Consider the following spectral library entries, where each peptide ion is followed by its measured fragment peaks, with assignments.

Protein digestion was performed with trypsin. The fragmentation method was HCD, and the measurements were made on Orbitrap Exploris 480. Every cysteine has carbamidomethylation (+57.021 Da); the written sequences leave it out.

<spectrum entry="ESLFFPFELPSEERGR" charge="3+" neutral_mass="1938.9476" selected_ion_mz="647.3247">
<mz>101.071 102.055 110.071 120.081 129.103 130.065 136.076 147.113 171.077 173.129 175.120 183.149 185.165 189.087 199.072 201.123 217.082 217.134 226.118 233.165 245.130 261.160 266.150 267.151 284.162 292.201 294.145 312.155 328.195 330.165 374.173 388.240 415.711 431.229 439.558 449.236 459.225 472.253 477.235 487.255 488.580 488.917 517.285 526.811 536.773 576.346 598.858 603.868 609.288 610.306 611.865 625.864 642.796 643.045 645.320 650.319 658.835 723.862 732.369 805.903 813.385 830.414 862.447 906.469</mz>
<intensity>2 6 3 36 9 1 4 2 2 2 2 1 2 3 8 2 6 3 2 2 3 3 2 3 2 2 2 11 46 5 4 2 2 4 9 2 6 6 2 2 3 4 2 1 4 2 5 3 3 9 12 3 2 2 1 4 100 2 41 25 3 5 8 2</intensity>
<annotation>"" "a1" "" "Imm-F" "" "" "" "" "" "internal SL-CO" "y1" "" "" "a2" "b2-H2O" "internal SL" "b2" "internal FP-CO" "" "internal LF-CO" "internal FP" "internal LF" "" "" "" "" "" "b3-H2O" "" "b3" "internal PFE" "y3" "y7 2+" "" "" "" "b4-H2O" "y8 2+" "b4" "internal PFEL" "" "" "y4" "" "y9 2+" "" "" "" "" "y10 2+" "" "" "" "" "" "y11-NH3 2+" "y11 2+" "y12-NH3 2+" "y12 2+" "y13 2+" "y7-NH3" "y7" "y14 2+" ""</annotation>
</spectrum>
Chance of being right: 99%

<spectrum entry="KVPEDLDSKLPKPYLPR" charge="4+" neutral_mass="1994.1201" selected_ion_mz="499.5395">
<mz>101.071 102.055 120.081 129.103 130.087 136.076 147.113 157.134 171.149 175.120 183.149 185.165 187.144 199.108 199.144 213.160 215.139 226.155 227.103 228.171 323.191 342.131 347.192 350.134 358.210 400.248 435.767 460.276 476.723 477.214 490.737 491.206 492.309 516.279 541.271 548.319 562.305 569.294 570.235 589.994 599.876 600.377 618.335 632.844 642.295 645.373 657.391 672.363 686.371 691.850 692.349 765.387 771.439 784.405 785.387 787.409 797.407 799.468 835.961 870.524 898.453 912.397 934.465 1000.543</mz>
<intensity>5 7 24 100 5 8 15 5 15 5 10 40 6 7 11 13 5 14 6 4 13 6 8 5 6 8 8 5 5 11 11 5 6 11 8 5 6 6 7 59 5 5 6 6 21 24 7 5 9 6 7 6 12 6 5 16 4 19 10 12 5 5 6 5</intensity>
<annotation>"" "Imm-E" "" "" "" "Imm-Y" "" "" "" "y1" "" "" "" "" "" "" "" "" "" "b2" "y5 2+" "internal PED" "" "" "" "y10 3+" "y7 2+" "" "" "" "" "" "y8 2+" "" "" "y4" "" "b5" "" "y15 3+" "y10 2+" "y10 2+ M+1" "" "" "" "y5" "y11 2+" "" "" "" "" "" "y13 2+" "" "" "" "b7" "" "y14 2+" "y7" "" "" "" ""</annotation>
</spectrum>
Chance of being right: 99%

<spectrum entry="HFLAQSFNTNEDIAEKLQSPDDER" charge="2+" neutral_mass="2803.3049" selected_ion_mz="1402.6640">
<mz>110.072 154.910 154.965 155.855 155.893 155.911 155.966 175.119 257.140 285.135 304.162 380.208 398.220 419.189 469.256 597.316 631.269 684.345 718.301 813.404 831.416 846.359 945.453 959.443 1046.513 1087.537 1160.554 1204.061 1216.591 1260.604 1287.624 1289.610 1290.586 1334.140 1334.637 1381.169 1385.158 1385.651 1393.673 1394.163 1395.636 1400.719 1404.611 1515.737 1516.710 1517.713 1518.691 1588.759 1717.805 1758.855 1759.806 1845.904 1846.861 1859.846 1860.878 1959.010 1959.950 1973.895 1974.960 2087.051 2088.020 2175.062 2208.015 2502.165</mz>
<intensity>8 4 5 22 4 42 26 15 7 20 77 11 10 25 14 17 28 7 34 5 8 20 8 25 6 18 6 8 10 16 15 9 4 10 20 5 6 12 32 100 8 22 23 8 5 11 7 5 8 5 4 7 6 5 5 4 4 6 5 6 8 4 5 6</intensity>
<annotation>"Imm-H" "" "" "" "" "" "" "y1" "a2" "b2" "y2" "b3-H2O" "b3" "y3" "b4" "b5" "y5" "b6" "y6" "b7-H2O" "b7" "y7" "b8" "y8" "b9" "y9" "b10" "y21 2+" "y10" "y22 2+" "y11" "b11" "" "y23 2+" "y23 2+ M+1" "" "" "" "prec-H2O 2+" "prec-NH3 2+" "" "y12" "b12" "y13" "" "b13" "" "b14" "b15" "" "" "b16" "" "y16" "" "" "" "y17" "" "b18" "" "" "y19" "y22-H2O"</annotation>
</spectrum>
Chance of being right: 99%

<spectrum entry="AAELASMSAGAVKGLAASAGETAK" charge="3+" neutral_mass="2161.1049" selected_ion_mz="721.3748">
<mz>101.071 102.055 110.072 115.087 120.081 129.103 136.076 143.082 147.113 159.093 175.120 201.088 215.140 218.150 235.121 243.134 244.132 249.161 272.125 277.157 314.172 319.197 343.162 357.217 385.210 411.223 428.255 456.247 474.271 505.272 525.268 548.770 552.309 576.309 663.335 664.351 665.872 701.388 706.906 712.403 716.036 734.372 737.409 744.907 805.407 810.428 836.409 844.939 853.942 861.391 880.461 889.462 906.409 918.487 938.501 946.005 975.513 1001.519 1010.527 1096.536 1103.611 1164.566 1202.679 1330.738</mz>
<intensity>9 22 8 27 14 35 17 48 8 8 5 6 9 4 4 8 4 7 55 5 6 5 5 6 18 4 5 8 5 4 6 5 6 5 12 5 11 13 5 11 5 12 5 34 15 24 5 6 87 5 7 100 4 5 5 38 24 5 19 8 14 8 5 5</intensity>
<annotation>"" "Imm-E" "" "a2" "" "y1-H2O" "" "b2" "y1" "" "" "internal AE" "internal EL-CO" "y2" "" "internal EL" "a3" "" "b3" "" "internal AEL" "y3" "" "a4" "b4" "" "a5" "b5" "" "" "b6-H2O" "" "y12 2+" "" "y7" "" "y15 2+" "y16 2+" "" "" "" "y8" "" "y17 2+" "y9" "y18 2+" "" "y19-H2O 2+" "y19 2+" "" "y20-H2O 2+" "y20 2+" "" "y10" "" "y21 2+" "y11" "y22-H2O 2+" "y22 2+" "" "y12" "" "y13" "y15"</annotation>
</spectrum>
Chance of being right: 99%

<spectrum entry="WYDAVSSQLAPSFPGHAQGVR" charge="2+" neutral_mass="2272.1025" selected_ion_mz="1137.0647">
<mz>126.342 126.398 128.068 159.092 169.134 175.119 197.128 217.082 298.177 322.154 331.208 346.125 350.145 409.211 417.200 427.222 445.193 449.208 450.231 459.268 465.178 530.304 536.215 542.245 607.287 635.282 701.348 772.349 773.328 789.413 819.919 821.440 853.398 871.407 904.975 905.464 905.954 914.455 914.955 919.404 937.403 962.495 968.505 975.477 1022.471 1050.495 1051.484 1055.551 1103.527 1104.516 1121.531 1128.064 1128.549 1152.594 1175.595 1223.632 1336.713 1401.690 1464.769 1530.734 1551.807 1631.774 1638.839 1827.912</mz>
<intensity>3 4 5 5 4 8 5 11 5 4 4 32 4 4 4 11 11 3 4 4 7 5 10 4 6 8 5 7 3 16 3 32 5 8 5 6 4 31 38 3 5 3 6 15 3 8 4 3 4 3 10 9 14 100 4 40 16 46 9 7 10 10 23 19</intensity>
<annotation>"" "" "" "Imm-W" "" "y1" "" "" "" "a2" "y3" "" "" "" "" "" "" "" "" "y4" "b3" "y5" "b4" "" "a5" "b5" "" "" "" "" "y16 2+" "y8" "" "" "y18 2+" "" "" "" "" "b8-H2O" "b8" "y19 2+" "y9" "" "" "b9" "" "y10" "b10-H2O" "b10-NH3" "b10" "prec-H2O 2+" "prec-NH3 2+" "y11" "" "y12" "y13" "" "y14" "" "y15" "" "y16" ""</annotation>
</spectrum>
Chance of being right: 99%